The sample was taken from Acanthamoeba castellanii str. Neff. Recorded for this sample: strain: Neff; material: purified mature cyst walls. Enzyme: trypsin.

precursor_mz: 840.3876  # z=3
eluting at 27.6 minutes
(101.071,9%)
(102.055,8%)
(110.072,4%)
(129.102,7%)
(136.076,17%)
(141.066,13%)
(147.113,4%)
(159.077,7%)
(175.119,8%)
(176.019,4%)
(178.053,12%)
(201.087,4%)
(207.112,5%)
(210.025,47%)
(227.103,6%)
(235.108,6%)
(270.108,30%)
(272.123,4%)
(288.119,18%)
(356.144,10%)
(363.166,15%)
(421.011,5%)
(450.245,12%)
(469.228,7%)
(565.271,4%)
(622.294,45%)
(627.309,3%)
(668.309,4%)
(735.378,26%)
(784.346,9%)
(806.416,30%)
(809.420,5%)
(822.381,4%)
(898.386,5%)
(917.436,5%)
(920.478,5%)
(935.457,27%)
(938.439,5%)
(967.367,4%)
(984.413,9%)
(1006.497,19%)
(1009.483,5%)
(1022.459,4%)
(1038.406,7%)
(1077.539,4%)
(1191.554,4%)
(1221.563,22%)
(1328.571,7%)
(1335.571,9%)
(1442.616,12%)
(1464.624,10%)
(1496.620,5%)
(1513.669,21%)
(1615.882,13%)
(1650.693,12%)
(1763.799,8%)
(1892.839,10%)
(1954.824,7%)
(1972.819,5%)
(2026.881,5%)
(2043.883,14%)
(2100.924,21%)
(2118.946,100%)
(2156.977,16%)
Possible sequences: {"GTELPEELWENPDAEHHTWTK": "99%"}
Calculated mass: 2518.1401 Da
Mass error: +0.4 ppm
Intensity explained: 40%
Bond coverage: 12 of 20
Protein match: Elongation factor 1-gamma family protein (ACA1_268910, L8H2Q1)
Position in protein: 353-373
Protein's organism: Acanthamoeba castellanii
Neutral mass: 2518.141 Da
Residues whose order the peaks leave open: G1-T2, P5-E6, L8-W9, P12-D13, H16-T20
Peak assignments: 147.11 = y1+ +K, 809.42 = y6+, 938.44 = y7+ +E, 1009.48 = y8+ +A, 1221.56 = y10+ +PD, 668.31 = y11++ +N, 1464.62 = y12+ +E, 1763.80 = y14+ +LW, 1892.84 = y15+ +E, 2118.95 = y17+ +PE, 159.08 = b2+ +GT, 288.12 = b3+ +E, 627.31 = b6+ +LPE, 129.10 = y1-H2O+, 2100.92 = y17-H2O+, 141.07 = b2-H2O+, 270.11 = b3-H2O+, 984.41 = b17-NH3++, 356.14 = PEE internal, 469.23 = ELPE internal, 784.35 = PEELWE internal, 102.06 = Imm-E, 110.07 = Imm-H